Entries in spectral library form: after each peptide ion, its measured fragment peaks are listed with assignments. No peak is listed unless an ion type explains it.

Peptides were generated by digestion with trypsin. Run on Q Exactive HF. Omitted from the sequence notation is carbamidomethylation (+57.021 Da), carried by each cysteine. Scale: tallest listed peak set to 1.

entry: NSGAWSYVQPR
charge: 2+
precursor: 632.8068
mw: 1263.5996
mz_values: [129.067,136.076,158.091,159.092,174.088,175.120,202.082,216.097,255.146,259.105,272.173,330.141,400.232,499.300,662.361,749.392,935.479,1006.521,1063.536]
intensity_values: [0.158,0.428,0.131,0.368,0.181,0.425,0.631,0.172,0.188,0.458,0.265,0.190,0.170,0.223,0.267,1.000,0.665,0.185,0.377]
label: ["int. GA","imm Y","y1-NH3","imm W","a2","y1","b2","int. SGA","y2-NH3","b3","y2","b4","y3","y4","y5","y6","y7","y8","y9"]
Estimated probability: 99%